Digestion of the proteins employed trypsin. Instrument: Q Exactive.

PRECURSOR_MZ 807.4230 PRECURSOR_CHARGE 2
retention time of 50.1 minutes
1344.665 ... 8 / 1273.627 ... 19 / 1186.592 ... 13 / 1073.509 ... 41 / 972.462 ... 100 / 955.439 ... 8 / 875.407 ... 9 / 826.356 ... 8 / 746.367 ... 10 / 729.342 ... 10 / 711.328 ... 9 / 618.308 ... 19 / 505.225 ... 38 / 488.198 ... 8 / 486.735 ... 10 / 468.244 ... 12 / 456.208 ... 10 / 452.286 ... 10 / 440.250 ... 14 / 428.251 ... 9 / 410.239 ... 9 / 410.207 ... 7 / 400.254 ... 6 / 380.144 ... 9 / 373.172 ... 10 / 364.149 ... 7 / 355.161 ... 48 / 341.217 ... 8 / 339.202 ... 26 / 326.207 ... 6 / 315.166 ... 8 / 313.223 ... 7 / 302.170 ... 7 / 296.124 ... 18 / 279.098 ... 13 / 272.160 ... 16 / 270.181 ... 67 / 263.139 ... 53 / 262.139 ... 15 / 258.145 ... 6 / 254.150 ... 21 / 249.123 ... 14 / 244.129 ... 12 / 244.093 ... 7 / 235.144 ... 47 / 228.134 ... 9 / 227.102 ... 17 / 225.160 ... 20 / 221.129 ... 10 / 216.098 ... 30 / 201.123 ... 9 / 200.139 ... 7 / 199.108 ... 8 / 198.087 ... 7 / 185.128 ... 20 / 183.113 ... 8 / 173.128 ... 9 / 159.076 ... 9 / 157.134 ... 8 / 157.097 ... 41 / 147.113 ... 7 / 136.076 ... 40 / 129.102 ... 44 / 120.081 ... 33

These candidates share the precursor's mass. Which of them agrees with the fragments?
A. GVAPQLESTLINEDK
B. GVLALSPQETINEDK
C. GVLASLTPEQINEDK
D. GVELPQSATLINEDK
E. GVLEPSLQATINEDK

Answer: C (GVLASLTPEQINEDK). For the b and y ions, the match counts are 6 for A, 10 for B, 16 for C, 5 for D and 7 for E.

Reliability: firm
Fragment assignments:
a2 129.102
y1 147.113
b2 157.097
internal LA-CO 157.134
internal AS 159.076
internal SL-CO 173.128
internal SL-H2O 183.113
internal LA 185.128
internal TP 199.108
internal IN-CO 200.139
internal SL 201.123
internal NE-CO 216.098
internal PE 227.102
internal IN 228.134
internal NE 244.093
y2-H2O 244.129
internal LAS-H2O 254.150
y2 262.139
b3 270.181
internal LAS 272.160
internal SLT 302.170
a4 313.223
b4 341.217
internal PEQ 355.161
y3-H2O 373.172
a5 400.254
b5-H2O 410.239
b5 428.251
internal TPEQ 456.208
internal PEQI 468.244
y8(2+) 486.735
y4-NH3 488.198
y4 505.225
y5 618.308
internal PEQINE 711.328
y6-NH3 729.342
y6 746.367
y7 875.407
y8-NH3 955.439
y8 972.462
y9 1073.509
y10 1186.592
y11 1273.627
y12 1344.665